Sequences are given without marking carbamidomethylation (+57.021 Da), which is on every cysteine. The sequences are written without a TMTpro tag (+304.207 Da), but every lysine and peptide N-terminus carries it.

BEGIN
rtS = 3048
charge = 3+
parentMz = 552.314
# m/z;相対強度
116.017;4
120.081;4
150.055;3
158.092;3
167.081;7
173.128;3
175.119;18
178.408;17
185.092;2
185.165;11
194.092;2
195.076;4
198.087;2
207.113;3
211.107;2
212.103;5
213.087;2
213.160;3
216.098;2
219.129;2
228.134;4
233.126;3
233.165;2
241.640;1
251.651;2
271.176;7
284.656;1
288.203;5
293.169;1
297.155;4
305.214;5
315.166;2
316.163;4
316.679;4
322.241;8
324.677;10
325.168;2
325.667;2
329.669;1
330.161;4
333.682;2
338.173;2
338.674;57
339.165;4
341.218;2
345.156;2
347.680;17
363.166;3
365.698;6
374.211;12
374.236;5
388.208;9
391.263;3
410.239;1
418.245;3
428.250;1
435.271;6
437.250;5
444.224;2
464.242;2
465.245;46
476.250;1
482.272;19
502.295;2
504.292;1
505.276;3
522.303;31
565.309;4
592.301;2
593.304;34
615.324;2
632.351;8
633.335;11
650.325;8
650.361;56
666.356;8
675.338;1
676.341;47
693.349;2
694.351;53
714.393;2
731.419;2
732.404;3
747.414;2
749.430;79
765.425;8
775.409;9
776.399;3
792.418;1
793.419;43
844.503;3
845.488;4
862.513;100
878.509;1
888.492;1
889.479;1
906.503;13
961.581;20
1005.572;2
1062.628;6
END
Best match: CQTVIVQSFLR
Conf.: 0.99
Other contenders: none found
Modifications: only the fixed ones
Molecular formula: C67[13C]7H124N18[15N]2O20S
Calculated mass: 1653.9197 Da
Bond coverage: 10 of 10
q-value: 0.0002
Measured neutral mass: 1653.920 Da
Stretches of unproven order: none
Interpreted peaks:
ion	m/z
immonium F	120.081
y1-NH3	158.092
y1	175.119
int(VI-CO)	185.165
int(QS-H2O)	198.087
int(VI)	213.160
int(QS)	216.098
int(VQ)	228.134
y2-NH3	271.176
y2	288.203
int(VQS-H2O)	297.155
intact tag	305.214
int(VQS)	315.166
y5-H2O 2+	316.679
int(IVQ)	341.218
int(QSF-H2O)	345.156
int(QSF)	363.166
y3-NH3	418.245
int(IVQS)	428.250
y3	435.271
a1	437.250
b1	465.245
int(QSFL)	476.250
y4-H2O	504.292
y4-NH3	505.276
y4	522.303
a2	565.309
b2	593.304
y5-H2O	632.351
y5-NH3	633.335
y5	650.361
a3	666.356
b3-H2O	676.341
b3	694.351
y6-H2O	731.419
y6-NH3	732.404
y6	749.430
a4	765.425
b4-H2O	775.409
b4-NH3	776.399
b4	793.419
y7-H2O	844.503
y7-NH3	845.488
y7	862.513
a5	878.509
b5-H2O	888.492
b5-NH3	889.479
b5	906.503
y8	961.581
b6	1005.572
y9	1062.628

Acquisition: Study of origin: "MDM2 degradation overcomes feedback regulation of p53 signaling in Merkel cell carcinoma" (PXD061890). Taxonomy: Homo sapiens. Protease for the digest: trypsin. For these measurements the instrument was Orbitrap Fusion Lumos and fragmentation was done by HCD.